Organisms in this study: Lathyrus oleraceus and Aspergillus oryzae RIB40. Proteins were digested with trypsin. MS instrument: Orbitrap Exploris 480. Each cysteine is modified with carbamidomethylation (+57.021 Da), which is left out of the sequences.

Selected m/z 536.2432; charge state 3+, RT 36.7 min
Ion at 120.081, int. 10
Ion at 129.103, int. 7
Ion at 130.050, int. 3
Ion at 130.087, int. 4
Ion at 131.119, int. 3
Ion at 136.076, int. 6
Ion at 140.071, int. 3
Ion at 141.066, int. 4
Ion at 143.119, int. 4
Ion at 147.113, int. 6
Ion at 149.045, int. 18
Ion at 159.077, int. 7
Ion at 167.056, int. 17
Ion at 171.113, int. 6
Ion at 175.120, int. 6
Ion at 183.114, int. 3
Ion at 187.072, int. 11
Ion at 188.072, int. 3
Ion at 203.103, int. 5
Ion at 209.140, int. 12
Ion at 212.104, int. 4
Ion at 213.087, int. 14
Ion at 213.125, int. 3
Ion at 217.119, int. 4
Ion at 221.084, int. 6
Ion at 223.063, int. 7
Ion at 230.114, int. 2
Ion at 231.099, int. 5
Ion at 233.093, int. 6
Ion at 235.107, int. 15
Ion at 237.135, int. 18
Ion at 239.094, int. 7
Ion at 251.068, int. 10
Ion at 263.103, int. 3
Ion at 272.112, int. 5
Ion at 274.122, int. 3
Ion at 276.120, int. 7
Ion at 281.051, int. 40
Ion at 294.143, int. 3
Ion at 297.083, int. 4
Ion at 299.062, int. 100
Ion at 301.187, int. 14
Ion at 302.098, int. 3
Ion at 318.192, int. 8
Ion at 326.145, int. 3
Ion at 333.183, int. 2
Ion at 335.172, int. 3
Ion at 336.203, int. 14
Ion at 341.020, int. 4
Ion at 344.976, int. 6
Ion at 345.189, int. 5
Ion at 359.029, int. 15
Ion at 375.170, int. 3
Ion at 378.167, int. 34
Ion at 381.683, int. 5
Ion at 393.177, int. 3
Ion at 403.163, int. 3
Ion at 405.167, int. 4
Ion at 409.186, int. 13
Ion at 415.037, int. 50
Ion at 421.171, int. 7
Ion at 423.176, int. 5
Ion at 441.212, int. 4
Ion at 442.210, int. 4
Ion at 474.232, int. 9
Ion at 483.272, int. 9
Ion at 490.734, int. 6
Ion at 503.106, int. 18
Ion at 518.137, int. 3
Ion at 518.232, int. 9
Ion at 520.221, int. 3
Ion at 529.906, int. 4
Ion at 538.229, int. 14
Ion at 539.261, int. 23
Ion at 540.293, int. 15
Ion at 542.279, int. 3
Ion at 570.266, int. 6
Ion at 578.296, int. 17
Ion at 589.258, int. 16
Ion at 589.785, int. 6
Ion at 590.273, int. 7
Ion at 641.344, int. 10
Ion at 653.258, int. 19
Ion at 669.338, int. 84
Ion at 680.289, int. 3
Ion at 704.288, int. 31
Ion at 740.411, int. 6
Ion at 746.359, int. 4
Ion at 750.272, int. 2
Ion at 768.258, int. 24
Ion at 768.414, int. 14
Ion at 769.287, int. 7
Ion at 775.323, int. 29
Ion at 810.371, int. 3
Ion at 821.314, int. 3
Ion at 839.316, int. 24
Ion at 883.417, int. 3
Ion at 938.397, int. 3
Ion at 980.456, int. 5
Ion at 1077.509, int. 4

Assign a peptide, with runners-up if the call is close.
* HVVFGEVADDESM(ox)R (prob. 99%)

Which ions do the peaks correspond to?
120.081: Imm-F | 175.120: y1+ | 209.140: a2+ | 237.135: b2+ | 302.098: internal ADD | 318.192: b3-H2O+ | 335.172: b6++ | 336.203: b3+ | 345.189: y3-CH4SO+ | 409.186: y3+ | 474.232: y4-CH4SO+ | 483.272: b4+ | 520.221: y4-H2O+ | 538.229: y4+ | 540.293: b5+ | 589.258: y5-CH4SO+ | 641.344: a6+ | 653.258: y5+ | 669.338: b6+ | 704.288: y6-CH4SO+ | 740.411: a7+ | 750.272: y6-H2O+ | 768.414: b7+ | 775.323: y7-CH4SO+ | 821.314: y7-H2O+ | 839.316: y7+ | 938.397: y8+

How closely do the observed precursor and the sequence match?
m/z calculated: 536.2437. Resulting error: -1.0 ppm.

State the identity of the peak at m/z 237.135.
Peak m/z 237.135 -> b2+: the first 2 residues (HV), charge 1+.

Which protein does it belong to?
Peptidyl-prolyl cis-trans isomerase (AO090003001047, Q2UJW4, Aspergillus oryzae), residues 126 to 139.

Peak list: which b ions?
b2, b3, b4, b5, b6 and b7.